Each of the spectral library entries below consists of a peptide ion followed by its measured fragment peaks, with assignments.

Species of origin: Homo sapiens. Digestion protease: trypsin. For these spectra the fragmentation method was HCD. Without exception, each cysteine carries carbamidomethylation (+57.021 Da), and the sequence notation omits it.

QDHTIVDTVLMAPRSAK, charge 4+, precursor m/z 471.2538
#1 101.071;9.0 <a1>
#2 102.068;9.3
#3 104.053;9.1 <imm(M)>
#4 110.072;31.4 <imm(H)>
#5 113.060;21.6
#6 117.091;16.8
#7 120.081;35.7
#8 124.081;15.1
#9 129.103;64.7 <y1-H2O>
#10 130.087;40.0 <y1-NH3>
#11 133.086;100.0
#12 143.106;37.5
#13 143.118;13.5
#14 147.113;68.3 <y1>
#15 169.134;26.5
#16 171.113;14.2
#17 173.129;27.0
#18 177.113;34.0
#19 185.165;16.5 <int(IV-CO)>
#20 199.108;7.9
#21 199.181;43.8
#22 201.124;9.7 <y2-NH3>
#23 213.159;7.9 <int(IV)>
#24 215.139;8.3 <int(TI)>
#25 217.083;8.6 <int(DT)>
#26 217.137;25.0 <int(LM-CO)>
#27 221.127;37.5
#28 227.176;9.7
#29 239.114;7.1 <int(HT)>
#30 244.165;7.0
#31 245.131;20.3 <int(LM)>
#32 249.123;17.6
#33 270.147;14.3
#34 275.143;7.6
#35 298.140;38.9 <int(VDT-H2O)>
#36 315.191;15.4 <y6 2+>
#37 316.152;7.5 <int(VDT)>
#38 340.168;7.7
#39 380.710;40.0 <y7 2+>
#40 437.255;66.9 <y8 2+>
#41 447.162;14.0
#42 464.189;14.4 <b4-H2O>
#43 465.175;15.4 <b4-NH3>
#44 482.200;9.1 <b4>
#45 486.789;15.9 <y9 2+>
#46 502.303;7.2
#47 550.255;14.9
#48 558.339;58.2 <y5>
#49 560.248;16.3
#50 573.330;7.0
#51 577.275;16.1 <b5-H2O>
#52 578.258;26.9 <b5-NH3>
#53 582.297;37.6
#54 594.820;18.2 <y11 2+>
#55 595.284;23.4 <b5>
#56 629.375;75.4 <y6>
#57 630.370;24.8
#58 632.313;8.0
#59 639.327;7.4
#60 677.330;9.4 <b6-NH3>
#61 727.371;26.7
#62 760.416;71.7 <y7>
#63 873.496;51.5 <y8>
#64 885.487;9.2
Conf.: 0.99